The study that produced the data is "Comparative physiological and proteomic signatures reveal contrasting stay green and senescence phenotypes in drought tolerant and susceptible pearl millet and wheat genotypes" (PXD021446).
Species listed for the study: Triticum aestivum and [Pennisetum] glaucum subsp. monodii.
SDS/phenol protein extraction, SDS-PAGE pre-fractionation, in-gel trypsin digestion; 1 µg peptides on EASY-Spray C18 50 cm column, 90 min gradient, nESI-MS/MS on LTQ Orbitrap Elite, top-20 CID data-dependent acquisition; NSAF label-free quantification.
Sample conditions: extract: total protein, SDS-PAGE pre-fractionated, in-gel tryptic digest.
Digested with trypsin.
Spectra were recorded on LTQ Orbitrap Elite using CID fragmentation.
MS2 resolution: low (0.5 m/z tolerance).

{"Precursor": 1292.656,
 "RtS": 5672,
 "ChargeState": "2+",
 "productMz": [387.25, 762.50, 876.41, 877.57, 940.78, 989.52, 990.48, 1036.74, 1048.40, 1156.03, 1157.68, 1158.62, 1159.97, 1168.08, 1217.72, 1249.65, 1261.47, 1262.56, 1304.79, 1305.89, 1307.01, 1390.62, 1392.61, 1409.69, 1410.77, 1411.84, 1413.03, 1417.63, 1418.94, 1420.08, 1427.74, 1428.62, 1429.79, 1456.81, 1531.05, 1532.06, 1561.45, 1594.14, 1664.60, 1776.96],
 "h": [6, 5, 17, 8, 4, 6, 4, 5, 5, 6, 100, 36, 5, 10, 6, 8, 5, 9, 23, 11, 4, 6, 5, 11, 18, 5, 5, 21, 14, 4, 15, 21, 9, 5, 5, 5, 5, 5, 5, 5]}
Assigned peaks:
m/z 387.25: b3-H2O
m/z 762.50: y7
m/z 876.41: y8
m/z 877.57: y8 13C
m/z 989.52: y9
m/z 990.48: y9 13C
m/z 1157.68: y11
m/z 1158.62: y11 13C
m/z 1262.56: b11-H2O
m/z 1304.79: y12
m/z 1305.89: y12 13C
m/z 1409.69: b12-H2O
m/z 1410.77: b12-NH3
m/z 1411.84: b12-NH3 13C
m/z 1417.63: y13
m/z 1427.74: b12
m/z 1531.05: y14
m/z 1532.06: y14 13C
Putative peptide: LYQM[Oxidation]QESGTLLFPAINVNDSVTK - fairly high
Modifications: oxidation on M4 | Monoisotopic mass: 2583.2891 Da | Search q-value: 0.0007 | Measured neutral mass: 2583.297 Da | Order not shown by the fragments: L1-T9, P13-A14, V17-K23